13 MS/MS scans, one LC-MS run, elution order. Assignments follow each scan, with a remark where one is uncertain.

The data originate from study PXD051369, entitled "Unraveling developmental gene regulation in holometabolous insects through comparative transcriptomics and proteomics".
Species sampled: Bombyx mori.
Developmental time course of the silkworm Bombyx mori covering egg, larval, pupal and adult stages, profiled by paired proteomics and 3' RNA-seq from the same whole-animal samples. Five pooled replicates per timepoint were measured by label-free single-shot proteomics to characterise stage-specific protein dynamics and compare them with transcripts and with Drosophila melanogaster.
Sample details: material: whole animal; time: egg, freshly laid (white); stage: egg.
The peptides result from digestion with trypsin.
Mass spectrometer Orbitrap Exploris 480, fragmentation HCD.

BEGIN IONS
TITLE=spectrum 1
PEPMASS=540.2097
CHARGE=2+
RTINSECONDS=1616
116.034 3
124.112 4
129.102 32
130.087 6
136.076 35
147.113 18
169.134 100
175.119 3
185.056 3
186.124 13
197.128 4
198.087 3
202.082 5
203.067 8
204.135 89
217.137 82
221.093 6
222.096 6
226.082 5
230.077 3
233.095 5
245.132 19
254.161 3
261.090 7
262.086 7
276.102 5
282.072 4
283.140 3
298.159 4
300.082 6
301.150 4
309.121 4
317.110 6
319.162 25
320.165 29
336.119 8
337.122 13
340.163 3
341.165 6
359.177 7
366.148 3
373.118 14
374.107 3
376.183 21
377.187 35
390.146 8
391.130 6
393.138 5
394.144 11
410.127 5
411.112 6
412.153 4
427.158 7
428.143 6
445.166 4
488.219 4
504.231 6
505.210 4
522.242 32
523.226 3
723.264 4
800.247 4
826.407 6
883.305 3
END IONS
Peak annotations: 203.067 y2+ +N[-17.0265]S, 317.110 y3+ +N, 445.166 y4+ +Q, 245.132 b2+ +LM, 488.219 b4+ +EN, 185.056 y2-H2O+, 300.082 y3-NH3+, 427.158 y4-H2O+, 428.143 y4-NH3+, 217.137 a2+
Likeliest peptide: LMENM[+15.9949]QNN[-17.0265]S (prob. 45%); else LMENM[+15.9949]QN[-17.0265]NS (prob. 25%)
Too few site-determining ions to place the modification firmly.

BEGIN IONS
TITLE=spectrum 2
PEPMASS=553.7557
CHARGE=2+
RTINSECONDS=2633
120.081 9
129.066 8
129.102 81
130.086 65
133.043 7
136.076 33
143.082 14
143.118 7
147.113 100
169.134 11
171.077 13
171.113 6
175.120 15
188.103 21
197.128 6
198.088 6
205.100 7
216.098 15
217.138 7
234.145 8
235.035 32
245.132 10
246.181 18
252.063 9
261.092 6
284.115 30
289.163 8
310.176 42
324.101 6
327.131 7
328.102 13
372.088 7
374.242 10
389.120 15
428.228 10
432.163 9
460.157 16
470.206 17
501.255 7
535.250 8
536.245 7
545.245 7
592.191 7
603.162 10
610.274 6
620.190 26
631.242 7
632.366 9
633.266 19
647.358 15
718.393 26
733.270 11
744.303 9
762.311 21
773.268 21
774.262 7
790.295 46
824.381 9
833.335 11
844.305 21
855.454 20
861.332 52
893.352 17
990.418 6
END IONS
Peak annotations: 147.113 y1+ +K, 246.181 y2+ +V, 374.242 y4+ +GA, 647.358 y6+ +C[+57.0215]L, 718.393 y7+ +A, 855.454 y8+ +H, 428.228 y8++, 252.063 b2+ +ND[+21.9819], 389.120 b3+ +H, 460.157 b4+ +A, 620.190 b5+ +C[+57.0215], 733.270 b6+ +L, 790.295 b7+ +G, 861.332 b8+ +A, 129.102 y1-H2O+, 130.086 y1-NH3+, 235.035 b2-NH3+, 372.088 b3-NH3+, 603.162 b5-NH3+, 773.268 b7-NH3+, 844.305 b8-NH3+, 432.163 a4+, 592.191 a5+, 833.335 a8+, 545.245 p-NH3++, 129.066 int(GA), 143.118 int(LG-CO), 171.113 int(LG), 133.043 immonium C(cam)
Likeliest peptide: NDHAC[+57.0215]LGAVK + a sodium ion in place of a proton (+21.982 Da) (site open) (prob. 90%)

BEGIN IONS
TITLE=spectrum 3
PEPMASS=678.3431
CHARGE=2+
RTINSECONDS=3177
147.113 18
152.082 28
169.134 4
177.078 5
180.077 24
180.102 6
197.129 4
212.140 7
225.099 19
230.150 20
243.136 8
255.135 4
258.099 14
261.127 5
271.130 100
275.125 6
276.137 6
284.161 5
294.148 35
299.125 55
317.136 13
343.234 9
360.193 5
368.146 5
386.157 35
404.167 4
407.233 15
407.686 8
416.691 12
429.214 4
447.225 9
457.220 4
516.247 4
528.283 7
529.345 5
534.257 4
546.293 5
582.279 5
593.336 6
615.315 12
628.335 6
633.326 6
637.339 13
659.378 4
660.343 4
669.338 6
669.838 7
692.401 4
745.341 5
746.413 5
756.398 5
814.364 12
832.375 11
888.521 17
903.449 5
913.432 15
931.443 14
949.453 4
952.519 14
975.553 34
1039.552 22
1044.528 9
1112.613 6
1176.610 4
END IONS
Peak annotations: 147.113 y1+ +K, 294.148 y2+ +M[+15.9949], 407.233 y3+ +I, 593.336 y5+ +SV, 756.398 y6+ +Y, 952.519 y8+ +PV, 1039.552 y9+ +S, 1176.610 y10+ +H, 180.077 b1+ +[+42.0106]-H, 317.136 b2+ +H, 404.167 b3+ +S, 949.453 b8+, 230.150 y2-CH4SO+, 276.137 y2-H2O+, 343.234 y3-CH4SO+, 692.401 y6-CH4SO+, 888.521 y8-CH4SO+, 975.553 y9-CH4SO+, 1112.613 y10-CH4SO+, 299.125 b2-H2O+, 386.157 b3-H2O+, 582.279 b5-H2O+, 745.341 b6-H2O+, 832.375 b7-H2O+, 416.691 b7-H2O++, 931.443 b8-H2O+, 1044.528 b9-H2O+, 152.082 a1+, 669.338 p-H2O++, 169.134 int(PV-CO), 197.129 int(PV), 225.099 int(HS), 261.127 int(IM[+15.9949]), 284.161 int(SPV), 360.193 int(PVY), 447.225 int(SPVY), 546.293 int(PVYSV), 659.378 int(PVYSVI), 669.838 p-H2O++ M+1
Likeliest peptide: [+42.0106]-HHSPVYSVIM[+15.9949]K (prob. 90%)
Calculated mass: 1354.6704 Da
Protein's organism: Bombyx mori

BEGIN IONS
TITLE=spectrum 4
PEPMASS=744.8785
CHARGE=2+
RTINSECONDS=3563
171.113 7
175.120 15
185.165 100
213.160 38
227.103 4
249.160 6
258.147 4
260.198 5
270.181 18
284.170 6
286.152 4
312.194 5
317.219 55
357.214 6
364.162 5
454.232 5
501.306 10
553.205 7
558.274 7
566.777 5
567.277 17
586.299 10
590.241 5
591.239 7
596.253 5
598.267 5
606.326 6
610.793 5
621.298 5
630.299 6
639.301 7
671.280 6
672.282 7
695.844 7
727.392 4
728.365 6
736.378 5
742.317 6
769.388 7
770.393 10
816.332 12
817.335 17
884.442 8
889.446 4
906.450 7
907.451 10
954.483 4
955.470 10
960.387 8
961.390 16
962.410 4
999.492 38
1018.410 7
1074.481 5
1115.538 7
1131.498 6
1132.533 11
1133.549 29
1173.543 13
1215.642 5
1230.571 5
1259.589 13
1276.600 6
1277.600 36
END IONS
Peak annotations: 260.198 y2+ +IK, 317.219 y3+ +G, 606.326 y5+ +AW[+31.9898], 769.388 y6+ +Y, 906.450 y7+ +H, 1132.533 y9+ +PE, 566.777 y9++, 1276.600 y11+ +GS, 213.160 b2+ +VI, 270.181 b3+ +G, 357.214 b4+ +S, 185.165 a2+, 171.113 int(IG), 227.103 int(PE), 258.147 int(IGS), 364.162 int(PEH), 590.241 int(HYAW[+31.9898]), 598.267 int(PEHYA), 816.332 int(PEHYAW[+31.9898])
Likeliest peptide: VIGSPEHYAW[+31.9898]GIK (prob. 90%)
Calculated mass: 1487.7409 Da

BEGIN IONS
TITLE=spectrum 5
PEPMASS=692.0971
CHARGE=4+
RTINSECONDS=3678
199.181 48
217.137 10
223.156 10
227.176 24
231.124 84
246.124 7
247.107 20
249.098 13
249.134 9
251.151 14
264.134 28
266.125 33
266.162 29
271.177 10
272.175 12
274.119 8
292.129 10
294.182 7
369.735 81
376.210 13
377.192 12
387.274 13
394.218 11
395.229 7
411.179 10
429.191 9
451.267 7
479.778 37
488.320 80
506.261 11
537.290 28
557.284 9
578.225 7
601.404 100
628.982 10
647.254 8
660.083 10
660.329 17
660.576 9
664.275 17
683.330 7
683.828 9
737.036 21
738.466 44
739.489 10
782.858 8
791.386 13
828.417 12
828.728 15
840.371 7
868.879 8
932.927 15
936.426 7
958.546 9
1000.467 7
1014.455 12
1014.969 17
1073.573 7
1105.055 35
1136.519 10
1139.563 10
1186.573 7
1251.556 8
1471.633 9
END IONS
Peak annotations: 387.274 y3+ +VLR, 488.320 y4+ +T, 601.404 y5+ +L, 738.466 y6+ +H, 369.735 y6++, 451.267 y7++ +Y, 958.546 y8+ +G, 479.778 y8++, 1073.573 y9+ +D, 537.290 y9++, 1105.055 y19++, 737.036 y19+++, 1186.573 y20++ +Y, 791.386 y20+++, 266.162 b2+ +KH, 394.218 b3+ +Q, 557.284 b4+ +Y, 932.927 b16++, 1014.455 b17++ +Y, 271.177 y2-NH3+, 249.134 b2-NH3+, 376.210 b3-H2O+, 377.192 b3-NH3+, 223.156 int(HL-CO), 251.151 int(HL), 264.134 int(QY-CO), 266.125 int(HQ), 292.129 int(QY), 429.191 int(HQY)
Likeliest peptide: KHQYPVEEH[+57.0215]TVATDDGYHLTVLR (prob. 30%)

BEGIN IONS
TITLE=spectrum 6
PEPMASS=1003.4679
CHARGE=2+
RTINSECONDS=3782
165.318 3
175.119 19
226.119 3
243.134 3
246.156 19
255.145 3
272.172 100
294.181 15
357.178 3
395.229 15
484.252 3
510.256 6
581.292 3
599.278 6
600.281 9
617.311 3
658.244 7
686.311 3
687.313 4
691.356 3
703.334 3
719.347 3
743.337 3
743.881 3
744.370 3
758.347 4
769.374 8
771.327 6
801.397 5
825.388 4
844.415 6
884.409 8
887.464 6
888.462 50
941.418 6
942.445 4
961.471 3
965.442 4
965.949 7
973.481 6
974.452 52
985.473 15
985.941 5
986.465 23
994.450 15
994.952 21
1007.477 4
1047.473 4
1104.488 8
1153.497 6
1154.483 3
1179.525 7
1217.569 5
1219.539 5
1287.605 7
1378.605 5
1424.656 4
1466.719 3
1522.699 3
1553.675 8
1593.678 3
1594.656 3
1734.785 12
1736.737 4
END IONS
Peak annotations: 175.119 y1+ +R, 272.172 y2+ +P, 484.252 y4+ +PD, 1287.605 y11+, 1424.656 y12+ +H, 825.388 y14++ +PQ, 243.134 b2+ +LE, 357.178 b3+ +N, 719.347 b6+ +PQH, 1522.699 b13+, 1734.785 b15+ +PD, 255.145 y2-NH3+, 691.356 a6+, 994.952 p-NH3++
Likeliest peptide: LENPQHGNFN[+0.9840]EQLPDPR (prob. 20%); else LENPQHGN[+0.9840]FNEQLPDPR (prob. 15%); else LENPQHGNFNEQ[+0.9840]LPDPR (prob. 15%)
Too few site-determining ions to place the modification firmly.

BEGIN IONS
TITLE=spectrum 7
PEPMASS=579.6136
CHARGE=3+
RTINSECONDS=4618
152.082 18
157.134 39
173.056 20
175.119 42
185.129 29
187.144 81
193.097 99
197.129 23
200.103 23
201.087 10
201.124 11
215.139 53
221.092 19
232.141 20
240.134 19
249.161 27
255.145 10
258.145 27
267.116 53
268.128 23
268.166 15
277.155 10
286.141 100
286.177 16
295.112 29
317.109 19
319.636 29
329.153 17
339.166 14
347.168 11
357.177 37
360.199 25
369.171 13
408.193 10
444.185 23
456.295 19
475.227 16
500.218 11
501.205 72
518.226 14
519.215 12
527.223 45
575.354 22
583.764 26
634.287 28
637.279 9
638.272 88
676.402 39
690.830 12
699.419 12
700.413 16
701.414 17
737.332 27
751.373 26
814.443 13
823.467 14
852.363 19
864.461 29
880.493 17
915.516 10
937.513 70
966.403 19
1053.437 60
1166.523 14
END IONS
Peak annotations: 175.119 y1+ +R, 232.141 y2+ +G, 347.168 y3+ +D, 444.185 y4+ +N[-17.0265], 501.205 y5+ +G, 319.636 y6++ +H, 737.332 y7+ +V, 369.171 y7++, 852.363 y8+ +D, 966.403 y9+ +N, 1053.437 y10+ +S, 527.223 y10++, 1166.523 y11+ +L, 583.764 y11++, 634.287 y12++ +T, 690.830 y13++ +L, 173.056 b2+ +DG, 286.141 b3+ +L, 357.177 b4+ +A, 268.128 b3-H2O+, 339.166 b4-H2O+, 258.145 a3+, 157.134 int(LA-CO), 185.129 int(LA), 187.144 int(LT-CO), 197.129 int(LT-H2O), 201.124 int(LS), 215.139 int(LT), 268.166 int(ALT-H2O), 286.177 int(ALT), 317.109 int(SND)
Likeliest peptide: DGLALTLSNDVHGN[-17.0265]DGR (prob. 75%)

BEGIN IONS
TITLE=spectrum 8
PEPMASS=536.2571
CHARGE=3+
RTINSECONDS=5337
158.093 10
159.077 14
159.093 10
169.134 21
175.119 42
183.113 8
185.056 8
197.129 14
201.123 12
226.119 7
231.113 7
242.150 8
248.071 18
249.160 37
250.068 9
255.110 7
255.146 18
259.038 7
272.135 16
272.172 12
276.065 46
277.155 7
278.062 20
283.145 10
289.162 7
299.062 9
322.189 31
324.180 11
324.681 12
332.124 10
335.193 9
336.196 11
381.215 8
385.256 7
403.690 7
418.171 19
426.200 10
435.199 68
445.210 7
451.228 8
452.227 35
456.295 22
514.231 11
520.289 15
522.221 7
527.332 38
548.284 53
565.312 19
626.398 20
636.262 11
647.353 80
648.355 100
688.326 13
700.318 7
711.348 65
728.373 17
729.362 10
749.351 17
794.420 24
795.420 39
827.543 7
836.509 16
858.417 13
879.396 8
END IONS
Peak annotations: none
Likeliest peptide: no reliable match

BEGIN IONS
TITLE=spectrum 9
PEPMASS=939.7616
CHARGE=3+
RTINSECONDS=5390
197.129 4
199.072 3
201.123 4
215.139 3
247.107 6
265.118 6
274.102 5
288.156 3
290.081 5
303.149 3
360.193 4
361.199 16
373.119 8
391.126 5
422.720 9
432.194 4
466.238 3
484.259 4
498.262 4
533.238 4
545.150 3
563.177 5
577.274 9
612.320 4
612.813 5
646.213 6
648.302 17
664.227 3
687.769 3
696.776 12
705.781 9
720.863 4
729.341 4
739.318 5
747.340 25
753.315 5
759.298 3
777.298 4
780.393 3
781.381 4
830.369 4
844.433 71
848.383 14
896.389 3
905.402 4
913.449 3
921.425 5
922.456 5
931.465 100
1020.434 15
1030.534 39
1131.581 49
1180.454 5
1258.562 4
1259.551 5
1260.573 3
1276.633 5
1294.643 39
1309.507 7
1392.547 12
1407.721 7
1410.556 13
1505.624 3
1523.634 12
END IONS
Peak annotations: 361.199 y2+ +WR, 577.274 y4+ +SE, 844.433 y7+ +PVA, 422.720 y7++, 931.465 y8+ +S, 466.238 y8++, 1030.534 y9+ +V, 1131.581 y10+ +T, 1294.643 y11+ +Y, 1407.721 y12+ +L, 303.149 b2+ +[+43.0058]-KM, 432.194 b3+ +E, 533.238 b4+ +T, 747.340 b6+ +DV, 848.383 b7+ +T, 905.402 b8+ +G, 1020.434 b9+ +D, 1180.454 b10+ +C[+57.0215], 1309.507 b11+ +E, 1410.556 b12+ +T, 705.781 b12++, 1523.634 b13+ +L, 913.449 y8-H2O+, 1276.633 y11-H2O+, 830.369 b7-H2O+, 1392.547 b12-H2O+, 696.776 b12-H2O++, 1505.624 b13-H2O+, 753.315 b13-H2O++, 197.129 int(PV), 201.123 int(VT), 215.139 int(TL), 247.107 int(YT-H2O), 265.118 int(YT), 274.102 int(TGD), 288.156 int(TVS), 290.081 int(C[+57.0215]E), 373.119 int(C[+57.0215]ET-H2O), 391.126 int(C[+57.0215]ET)
Likeliest peptide: [+43.0058]-KMETDVTGDC[+57.0215]ETLYTVSPVASEWR (prob. 65%)

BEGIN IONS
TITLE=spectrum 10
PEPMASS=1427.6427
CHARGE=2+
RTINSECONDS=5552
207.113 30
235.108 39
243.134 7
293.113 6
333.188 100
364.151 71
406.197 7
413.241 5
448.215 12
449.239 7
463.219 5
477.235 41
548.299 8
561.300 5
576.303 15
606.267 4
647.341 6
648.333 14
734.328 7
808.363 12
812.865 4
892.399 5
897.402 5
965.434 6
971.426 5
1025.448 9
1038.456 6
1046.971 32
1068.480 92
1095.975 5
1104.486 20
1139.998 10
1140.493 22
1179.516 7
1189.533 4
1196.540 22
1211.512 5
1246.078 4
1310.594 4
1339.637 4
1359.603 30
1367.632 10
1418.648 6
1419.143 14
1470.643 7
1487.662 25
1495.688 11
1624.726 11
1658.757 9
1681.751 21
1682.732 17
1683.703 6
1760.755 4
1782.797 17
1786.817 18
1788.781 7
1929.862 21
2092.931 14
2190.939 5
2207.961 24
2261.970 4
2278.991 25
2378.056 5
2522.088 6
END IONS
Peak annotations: 333.188 y3+ +GTR, 448.215 y4+ +D, 561.300 y5+ +I, 648.333 y6+ +S, 808.363 y7+ +C[+57.0215], 971.426 y8+ +Y, 1068.480 y9+ +P, 1196.540 y10+ +Q, 1359.603 y11+ +Y, 1487.662 y12+ +Q, 1624.726 y13+ +H, 812.865 y13++, 1681.751 y14+ +G, 1782.797 y15+ +T, 1929.862 y16+ +F, 965.434 y16++, 2092.931 y17+ +Y, 1046.971 y17++, 2207.961 y18+ +N[+0.9840], 1104.486 y18++, 2278.991 y19+ +A, 1139.998 y19++, 2378.056 y20+ +V, 1189.533 y20++, 1246.078 y21++ +L, 1310.594 y22++ +E, 235.108 b2+ +AY, 364.151 b3+ +E, 477.235 b4+ +L, 576.303 b5+ +V, 647.341 b6+ +A, 1367.632 b12+, 1495.688 b13+ +Q, 1658.757 b14+ +Y, 1786.817 b15+ +Q, 2522.088 b21+, 1179.516 y10-NH3+, 1470.643 y12-NH3+, 1038.456 y17-NH3++, 2190.939 y18-NH3+, 1095.975 y18-NH3++, 2261.970 y19-NH3+, 207.113 a2+, 449.239 a4+, 1339.637 a12+, 1418.648 p-H2O++, 1419.143 p-NH3++, 243.134 int(EL), 293.113 int(YE), 406.197 int(YEL), 413.241 int(ELVA), 1140.493 y19++ M+1
Likeliest peptide: AYELVAN[+0.9840]YFTGHQYQPYC[+57.0215]SIDGTR (prob. 99%)
Calculated mass: 2853.2704 Da

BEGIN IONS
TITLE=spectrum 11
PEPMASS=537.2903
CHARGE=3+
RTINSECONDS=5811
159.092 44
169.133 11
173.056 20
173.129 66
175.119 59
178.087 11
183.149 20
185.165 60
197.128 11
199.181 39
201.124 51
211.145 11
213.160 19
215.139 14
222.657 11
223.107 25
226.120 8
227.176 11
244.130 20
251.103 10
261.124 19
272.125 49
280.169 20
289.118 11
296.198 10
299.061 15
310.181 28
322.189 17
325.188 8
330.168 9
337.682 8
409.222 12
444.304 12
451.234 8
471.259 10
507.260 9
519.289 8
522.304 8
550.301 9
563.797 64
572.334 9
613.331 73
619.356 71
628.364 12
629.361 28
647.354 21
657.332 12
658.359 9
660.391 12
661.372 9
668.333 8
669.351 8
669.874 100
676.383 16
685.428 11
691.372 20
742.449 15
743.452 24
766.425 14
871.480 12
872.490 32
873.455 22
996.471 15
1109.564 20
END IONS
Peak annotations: 175.119 y1+ +R, 444.304 y3+ +RI, 222.657 y3++, 280.169 y4++ +D, 337.682 y5++ +D, 563.797 y9++, 613.331 y10++ +V, 669.874 y11++ +L, 173.056 b2+ +DG, 272.125 b3+ +V, 657.332 y5-NH3+, 996.471 y8-NH3+, 1109.564 y9-NH3+, 244.130 a3+
Likeliest peptide: DGVLVIN[-17.0265]IEDDRIR (prob. 70%)

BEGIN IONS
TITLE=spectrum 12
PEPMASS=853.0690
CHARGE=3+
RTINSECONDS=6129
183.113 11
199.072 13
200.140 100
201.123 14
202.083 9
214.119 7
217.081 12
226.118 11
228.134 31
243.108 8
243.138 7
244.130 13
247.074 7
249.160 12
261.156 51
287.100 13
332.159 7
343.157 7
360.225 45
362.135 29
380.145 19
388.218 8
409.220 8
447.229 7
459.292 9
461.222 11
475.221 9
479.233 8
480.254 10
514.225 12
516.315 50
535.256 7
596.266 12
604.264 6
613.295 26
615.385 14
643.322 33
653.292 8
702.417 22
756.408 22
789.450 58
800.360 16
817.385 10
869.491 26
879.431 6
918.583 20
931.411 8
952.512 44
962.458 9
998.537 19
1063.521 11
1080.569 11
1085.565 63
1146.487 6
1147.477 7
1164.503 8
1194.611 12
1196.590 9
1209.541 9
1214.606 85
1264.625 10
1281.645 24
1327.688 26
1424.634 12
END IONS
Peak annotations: none
Likeliest peptide: no reliable match

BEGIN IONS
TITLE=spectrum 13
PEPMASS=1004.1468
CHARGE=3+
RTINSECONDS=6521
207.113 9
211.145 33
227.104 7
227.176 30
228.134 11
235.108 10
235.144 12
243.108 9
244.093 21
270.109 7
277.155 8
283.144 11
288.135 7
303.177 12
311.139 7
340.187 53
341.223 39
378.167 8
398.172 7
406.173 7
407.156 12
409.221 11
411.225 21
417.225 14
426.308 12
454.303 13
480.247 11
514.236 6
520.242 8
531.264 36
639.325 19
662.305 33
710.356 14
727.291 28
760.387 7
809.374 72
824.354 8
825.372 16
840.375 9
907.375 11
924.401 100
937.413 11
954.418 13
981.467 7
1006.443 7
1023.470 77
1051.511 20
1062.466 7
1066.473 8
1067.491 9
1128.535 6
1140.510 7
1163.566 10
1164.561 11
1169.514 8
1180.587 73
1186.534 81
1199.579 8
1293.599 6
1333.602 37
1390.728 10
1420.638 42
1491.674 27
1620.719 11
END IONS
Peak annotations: 303.177 y2+ +QR, 417.225 y3+ +N, 531.264 y4+ +N, 662.305 y5+ +M, 809.374 y6+ +F, 924.401 y7+ +D, 1023.470 y8+ +V, 1186.534 y9+ +Y, 1333.602 y10+ +F, 1420.638 y11+ +S, 1491.674 y12+ +A, 1620.719 y13+ +E, 227.176 b2+ +LL, 341.223 b3+ +N, 454.303 b4+ +I, 1180.587 b10+, 639.325 b11++ +P, 1390.728 b12+ +L, 760.387 b13++ +E, 514.236 y4-NH3+, 907.375 y7-NH3+, 1006.443 y8-NH3+, 1169.514 y9-NH3+, 1163.566 b10-NH3+, 426.308 a4+, 207.113 int(SF-CO), 211.145 int(PL), 227.104 int(EP), 228.134 int(LN), 235.108 int(SF), 243.108 int(NQ), 283.144 int(FY-CO), 311.139 int(FY), 340.187 int(EPL), 378.167 int(YVD), 398.172 int(SFY), 411.225 int(PLEA), 1164.561 b10-NH3+ M+1
Likeliest peptide: LLNIKND[-18.0106]EEEPLEASFYVDFMNNQR (prob. 35%); else LLNIKNDE[-18.0106]EEPLEASFYVDFMNNQR (prob. 15%); else LLNIKNDEE[-18.0106]EPLEASFYVDFMNNQR (prob. 15%); else LLNIKNDEEE[-18.0106]PLEASFYVDFMNNQR (prob. 15%)
Too few site-determining ions to place the modification firmly.